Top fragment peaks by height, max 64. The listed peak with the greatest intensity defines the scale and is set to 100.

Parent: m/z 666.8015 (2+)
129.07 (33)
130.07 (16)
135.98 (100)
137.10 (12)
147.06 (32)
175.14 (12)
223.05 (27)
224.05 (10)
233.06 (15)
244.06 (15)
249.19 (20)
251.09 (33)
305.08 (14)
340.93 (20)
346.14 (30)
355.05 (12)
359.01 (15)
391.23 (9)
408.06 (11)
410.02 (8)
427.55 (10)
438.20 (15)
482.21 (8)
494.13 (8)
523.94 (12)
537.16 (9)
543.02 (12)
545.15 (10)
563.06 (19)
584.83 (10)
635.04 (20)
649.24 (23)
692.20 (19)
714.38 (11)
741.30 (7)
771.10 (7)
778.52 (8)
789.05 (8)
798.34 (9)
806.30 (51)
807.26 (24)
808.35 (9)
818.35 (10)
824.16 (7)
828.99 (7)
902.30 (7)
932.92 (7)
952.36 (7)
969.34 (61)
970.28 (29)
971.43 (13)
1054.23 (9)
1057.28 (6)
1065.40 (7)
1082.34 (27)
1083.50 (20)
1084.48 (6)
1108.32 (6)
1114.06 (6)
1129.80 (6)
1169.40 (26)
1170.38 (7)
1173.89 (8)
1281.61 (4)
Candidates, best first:
1) YSLYNEEESAK: 99%
Mods: none; Matched intensity: 47%; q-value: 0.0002; Precursor neutral mass: 1331.588 Da
What each peak is: 129.07 is y1-H2O+, 147.06 is y1+, 223.05 is a2+, 233.06 is b2-H2O+, 251.09 is b2+, 305.08 is y3+, 346.14 is b3-H2O+, 545.15 is y5-H2O+, 563.06 is y5+, 692.20 is y6+, 806.30 is y7+, 807.26 is y7+ isotope, 952.36 is y8-NH3+, 969.34 is y8+, 970.28 is y8+ isotope, 1065.40 is y9-NH3+, 1082.34 is y9+, 1083.50 is y9+ isotope, 1169.40 is y10+, 1170.38 is y10+ isotope

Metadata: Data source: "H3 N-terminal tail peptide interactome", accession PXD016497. organism=Xenopus laevis. Sample details: material: egg extract; extract: biotinylated H3.3 N-terminal tail peptide pull-down, streptavidin beads. Digest: trypsin. Instrument = Orbitrap Fusion; fragmentation = HCD. Fragment m/z values are accurate only to about 0.5.